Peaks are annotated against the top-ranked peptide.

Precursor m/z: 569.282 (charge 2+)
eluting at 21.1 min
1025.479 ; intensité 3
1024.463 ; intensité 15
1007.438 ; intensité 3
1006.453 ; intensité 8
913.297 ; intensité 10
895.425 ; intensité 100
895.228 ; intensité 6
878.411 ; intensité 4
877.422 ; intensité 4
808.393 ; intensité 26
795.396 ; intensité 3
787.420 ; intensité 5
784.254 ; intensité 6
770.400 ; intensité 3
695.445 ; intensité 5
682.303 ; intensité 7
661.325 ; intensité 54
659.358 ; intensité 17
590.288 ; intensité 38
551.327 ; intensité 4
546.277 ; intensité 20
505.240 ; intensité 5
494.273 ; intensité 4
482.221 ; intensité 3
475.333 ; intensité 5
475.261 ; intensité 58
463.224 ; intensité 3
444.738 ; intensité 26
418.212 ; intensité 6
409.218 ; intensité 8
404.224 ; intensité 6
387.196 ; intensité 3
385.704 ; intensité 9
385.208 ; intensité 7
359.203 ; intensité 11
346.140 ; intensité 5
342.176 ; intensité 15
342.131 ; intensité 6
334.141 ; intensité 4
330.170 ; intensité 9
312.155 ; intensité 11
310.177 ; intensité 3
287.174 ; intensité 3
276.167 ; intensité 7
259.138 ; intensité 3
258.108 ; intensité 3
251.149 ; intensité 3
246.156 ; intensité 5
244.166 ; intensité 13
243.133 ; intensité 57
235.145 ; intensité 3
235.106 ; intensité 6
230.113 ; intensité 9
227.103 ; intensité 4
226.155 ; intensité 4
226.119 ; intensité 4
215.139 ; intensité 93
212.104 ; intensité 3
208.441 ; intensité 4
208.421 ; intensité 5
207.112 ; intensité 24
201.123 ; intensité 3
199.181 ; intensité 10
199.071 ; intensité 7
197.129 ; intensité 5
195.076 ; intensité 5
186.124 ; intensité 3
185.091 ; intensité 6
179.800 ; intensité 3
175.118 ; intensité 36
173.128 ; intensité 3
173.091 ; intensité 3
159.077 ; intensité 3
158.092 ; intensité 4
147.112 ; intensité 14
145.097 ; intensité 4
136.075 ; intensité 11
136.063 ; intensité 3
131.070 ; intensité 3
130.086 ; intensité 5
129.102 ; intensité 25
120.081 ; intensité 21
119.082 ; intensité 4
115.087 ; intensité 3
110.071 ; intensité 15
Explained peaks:
* 175.118 = y1
* 276.167 = y2
* 404.224 = y3
* 475.261 = y4
* 590.288 = y5
* 661.325 = y6
* 808.393 = y7
* 895.425 = y8
* 1024.463 = y9
* 243.133 = b2
* 158.092 = y1-NH3
* 259.138 = y2-NH3
* 387.196 = y3-NH3
* 877.422 = y8-H2O
* 1006.453 = y9-H2O
* 1007.438 = y9-NH3
* 312.155 = b3-H2O
* 215.139 = a2
* 207.112 = int SF-CO
* 212.104 = int QT-H2O
* 230.113 = int QT
* 235.106 = int SF
* 258.108 = int ADA
* 334.141 = int FAD
* 120.081 = immonium F
Shortlist:
1. LESFADAQTR [0.99]
Formula: C48H76N14O18
Calculated mass: 1136.5462 Da
Precursor neutral mass: 1136.549 Da
Residues whose order the peaks leave open: none

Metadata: The digest was prepared with trypsin. For these measurements the instrument was Q Exactive and fragmentation was done by HCD.